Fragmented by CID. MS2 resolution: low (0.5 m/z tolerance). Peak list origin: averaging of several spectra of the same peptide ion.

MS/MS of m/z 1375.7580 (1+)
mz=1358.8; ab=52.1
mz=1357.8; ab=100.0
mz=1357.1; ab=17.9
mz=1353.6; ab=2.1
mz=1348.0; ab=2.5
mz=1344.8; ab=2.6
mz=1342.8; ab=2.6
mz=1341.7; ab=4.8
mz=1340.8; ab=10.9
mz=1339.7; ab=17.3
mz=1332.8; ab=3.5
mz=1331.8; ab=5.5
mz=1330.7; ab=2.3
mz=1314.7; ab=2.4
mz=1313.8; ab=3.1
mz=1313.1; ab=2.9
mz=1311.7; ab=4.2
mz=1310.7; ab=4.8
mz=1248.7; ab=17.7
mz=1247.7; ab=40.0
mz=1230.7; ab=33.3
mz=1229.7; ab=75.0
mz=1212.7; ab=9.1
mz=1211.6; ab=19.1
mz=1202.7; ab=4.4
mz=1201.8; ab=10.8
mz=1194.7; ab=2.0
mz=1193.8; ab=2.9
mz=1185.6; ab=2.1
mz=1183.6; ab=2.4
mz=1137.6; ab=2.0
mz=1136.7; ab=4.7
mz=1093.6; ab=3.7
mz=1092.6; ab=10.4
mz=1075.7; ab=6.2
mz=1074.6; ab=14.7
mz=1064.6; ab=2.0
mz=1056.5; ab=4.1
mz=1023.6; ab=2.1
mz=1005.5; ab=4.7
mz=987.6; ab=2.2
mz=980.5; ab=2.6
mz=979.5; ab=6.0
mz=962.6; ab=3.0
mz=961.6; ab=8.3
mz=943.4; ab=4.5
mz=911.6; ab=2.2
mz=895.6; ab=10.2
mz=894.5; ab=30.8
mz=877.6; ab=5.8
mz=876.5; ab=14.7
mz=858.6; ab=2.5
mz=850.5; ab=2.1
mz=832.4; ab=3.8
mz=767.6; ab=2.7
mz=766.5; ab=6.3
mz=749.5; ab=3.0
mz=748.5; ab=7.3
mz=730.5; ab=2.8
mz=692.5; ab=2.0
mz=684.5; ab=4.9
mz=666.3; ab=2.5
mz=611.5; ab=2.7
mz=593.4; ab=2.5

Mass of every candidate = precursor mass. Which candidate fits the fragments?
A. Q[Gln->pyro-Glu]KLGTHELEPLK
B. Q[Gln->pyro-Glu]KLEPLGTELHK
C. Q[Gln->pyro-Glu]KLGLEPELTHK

Option B: Q[Gln->pyro-Glu]KLEPLGTELHK.

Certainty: 0.99
Fragment annotation:
876.5 y8-H2O
877.6 y8-H2O M+1
894.5 y8
895.6 y8 M+1
961.6 b9-H2O
962.6 b9-H2O M+1
1074.6 b10-H2O
1075.7 b10-H2O M+1
1092.6 b10
1093.6 b10 M+1
1201.8 a11
1211.6 b11-H2O
1212.7 b11-H2O M+1
1229.7 b11
1230.7 b11 M+1
1247.7 y11-NH3
1248.7 y11-NH3 M+1
1357.8 p-H2O